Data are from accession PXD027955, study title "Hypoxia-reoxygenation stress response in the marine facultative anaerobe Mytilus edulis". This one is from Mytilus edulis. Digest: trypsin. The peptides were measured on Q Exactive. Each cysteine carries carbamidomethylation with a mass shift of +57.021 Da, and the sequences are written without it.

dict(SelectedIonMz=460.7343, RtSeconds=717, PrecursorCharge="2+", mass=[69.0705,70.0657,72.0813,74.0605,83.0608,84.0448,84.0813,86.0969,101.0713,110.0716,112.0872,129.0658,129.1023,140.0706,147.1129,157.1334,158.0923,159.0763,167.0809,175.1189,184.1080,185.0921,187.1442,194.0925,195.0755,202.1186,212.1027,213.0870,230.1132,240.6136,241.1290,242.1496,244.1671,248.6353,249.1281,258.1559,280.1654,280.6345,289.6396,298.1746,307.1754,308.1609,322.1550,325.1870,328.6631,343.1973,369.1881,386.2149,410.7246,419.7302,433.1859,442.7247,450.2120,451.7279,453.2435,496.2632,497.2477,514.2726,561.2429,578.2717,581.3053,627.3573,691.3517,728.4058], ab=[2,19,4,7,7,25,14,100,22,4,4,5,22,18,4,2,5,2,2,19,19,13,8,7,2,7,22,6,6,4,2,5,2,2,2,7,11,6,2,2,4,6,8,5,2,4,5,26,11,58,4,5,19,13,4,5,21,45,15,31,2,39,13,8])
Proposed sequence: QTIQQM[Oxidation]R
ID confidence: 99%
Alternatives: none close
Chemical formula: C36H65N13O13S; Error: -0.5 ppm; Bonds covered: 5 of 6; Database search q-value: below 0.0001; From protein: Glycogen [starch] synthase (MEDL_19582, A0A8S3RBC4); Protein positions: 58-64; Observed mass: 919.454 Da; Residues the ladder does not order: Q1-T2
Fragment ions: 175.1189 y(1) | 322.1550 y(2) | 450.2120 y(3) | 578.2717 y(4) | 289.6396 y(4)++ | 691.3517 y(5) | 230.1132 b(2) | 343.1973 b(3) | 158.0923 y(1)-NH3 | 258.1559 y(2)-CH4SO | 386.2149 y(3)-CH4SO | 433.1859 y(3)-NH3 | 514.2726 y(4)-CH4SO | 561.2429 y(4)-NH3 | 627.3573 y(5)-CH4SO | 728.4058 y(6)-CH4SO | 212.1027 b(2)-H2O | 213.0870 b(2)-NH3 | 325.1870 b(3)-H2O | 453.2435 b(4)-H2O | 581.3053 b(5)-H2O | 101.0713 a(1) | 202.1186 a(2) | 451.7279 prec-H2O++ | 74.0605 imm. T | 84.0448 imm. Q-NH3 | 86.0969 imm. L/I | 112.0872 imm. R-NH3